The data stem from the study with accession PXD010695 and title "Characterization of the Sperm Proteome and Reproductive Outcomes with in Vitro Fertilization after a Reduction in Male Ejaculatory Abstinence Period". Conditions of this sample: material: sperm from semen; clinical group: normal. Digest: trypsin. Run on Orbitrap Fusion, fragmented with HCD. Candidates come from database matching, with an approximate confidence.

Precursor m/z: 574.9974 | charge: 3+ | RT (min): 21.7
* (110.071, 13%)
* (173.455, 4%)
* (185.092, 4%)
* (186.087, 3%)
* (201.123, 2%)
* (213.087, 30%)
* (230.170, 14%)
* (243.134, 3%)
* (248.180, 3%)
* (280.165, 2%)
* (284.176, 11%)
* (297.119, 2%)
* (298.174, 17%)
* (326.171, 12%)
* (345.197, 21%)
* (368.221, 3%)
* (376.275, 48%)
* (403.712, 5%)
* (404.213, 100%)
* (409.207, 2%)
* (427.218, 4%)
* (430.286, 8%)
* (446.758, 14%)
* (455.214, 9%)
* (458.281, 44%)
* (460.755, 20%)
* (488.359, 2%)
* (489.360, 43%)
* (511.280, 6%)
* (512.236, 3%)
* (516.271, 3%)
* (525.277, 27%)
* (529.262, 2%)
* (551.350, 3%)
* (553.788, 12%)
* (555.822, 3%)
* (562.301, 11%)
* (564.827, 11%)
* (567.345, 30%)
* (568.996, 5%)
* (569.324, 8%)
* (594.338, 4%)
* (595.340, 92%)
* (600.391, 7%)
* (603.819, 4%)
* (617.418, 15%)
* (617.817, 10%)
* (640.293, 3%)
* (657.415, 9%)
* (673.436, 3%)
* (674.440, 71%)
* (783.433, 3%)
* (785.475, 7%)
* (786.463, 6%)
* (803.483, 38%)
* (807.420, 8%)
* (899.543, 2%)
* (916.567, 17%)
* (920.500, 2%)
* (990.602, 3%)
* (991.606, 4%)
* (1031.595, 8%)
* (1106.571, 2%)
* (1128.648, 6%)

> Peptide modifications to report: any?
Yes, report a TMT 6/10/11-plex tag on the N-terminus and a TMT 6/10/11-plex tag on K11.

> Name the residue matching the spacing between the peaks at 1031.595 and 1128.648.
The two peaks differ by 97.053; this matches proline (P), residue mass 97.053.

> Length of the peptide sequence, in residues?
11 residues long.

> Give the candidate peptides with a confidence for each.
1) [TMT6plex]-DLHPDLEGQLK[TMT6plex]	99%

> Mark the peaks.
110.071,H immonium
185.092,PD-28 internal
186.087,GQ internal
213.087,PD internal
230.170,cleaved tag
243.134,LE internal
298.174,b3^2
326.171,PDL internal
345.197,b1
376.275,y1
404.213,b5^2
430.286,a2
455.214,PDLE internal
458.281,b2
460.755,b6^2
489.360,y2
512.236,PDLEG internal
516.271,b7-18^2
525.277,b7^2
553.788,b8^2
555.822,y8-18^2
564.827,y8^2
567.345,a3
568.996,precursor-18^3
569.324,precursor-17^3
595.340,b3
600.391,y3-17
617.418,y3
617.817,b9^2
640.293,PDLEGQ internal
657.415,y4-17
674.440,y4
785.475,y5-18
786.463,y5-17
803.483,y5
807.420,b5
899.543,y6-17
916.567,y6
920.500,b6
1031.595,y7
1106.571,b8
1128.648,y8

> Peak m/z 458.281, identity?
The ion b2 gives the peak at m/z 458.281; it corresponds to the first 2 residues (DL), charge 1+.

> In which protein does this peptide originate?
UDP-glucose:glycoprotein glucosyltransferase 1 (UGGT1, Q9NYU2), residues 292 to 302.

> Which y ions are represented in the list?
y1, y2, y3, y4, y5, y6, y7 and y8.

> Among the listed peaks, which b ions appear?
b1, b2, b3, b5, b6, b7, b8 and b9.